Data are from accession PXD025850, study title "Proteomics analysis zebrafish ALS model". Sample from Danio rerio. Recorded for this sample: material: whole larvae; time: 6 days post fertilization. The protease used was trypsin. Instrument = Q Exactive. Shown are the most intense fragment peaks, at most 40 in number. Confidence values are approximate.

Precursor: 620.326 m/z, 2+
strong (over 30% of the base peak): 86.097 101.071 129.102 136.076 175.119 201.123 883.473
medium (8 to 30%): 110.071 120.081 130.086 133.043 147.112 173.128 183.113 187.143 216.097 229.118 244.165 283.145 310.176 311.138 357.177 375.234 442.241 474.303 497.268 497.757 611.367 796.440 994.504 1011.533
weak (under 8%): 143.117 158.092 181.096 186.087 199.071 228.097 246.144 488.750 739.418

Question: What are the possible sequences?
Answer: DLQSGQHVTVR
Confidence in the match: 99%
Not ruled out: none in contention

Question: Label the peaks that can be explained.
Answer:
* 175.119 = y1 +R
* 375.234 = y3 +TV
* 474.303 = y4 +V
* 611.367 = y5 +H
* 739.418 = y6 +Q
* 796.440 = y7 +G
* 883.473 = y8 +S
* 442.241 = y8 2+
* 1011.533 = y9 +Q
* 229.118 = b2 +DL
* 357.177 = b3 +Q
* 158.092 = y1-NH3
* 994.504 = y9-NH3
* 497.268 = y9-H2O 2+
* 497.757 = y9-NH3 2+
* 201.123 = a2
* 186.087 = int(GQ)
* 216.097 = int(QS)
* 86.097 = Imm-L/I
* 101.071 = Imm-Q
* 110.071 = Imm-H

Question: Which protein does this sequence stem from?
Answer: Vesicle-fusing ATPase (nsfa, A0A8M9PEX3), residues 28 to 38.

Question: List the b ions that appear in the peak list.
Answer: b2 and b3.

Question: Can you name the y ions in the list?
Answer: y1, y3, y4, y5, y6, y7, y8 and y9.

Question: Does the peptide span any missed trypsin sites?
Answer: None were missed.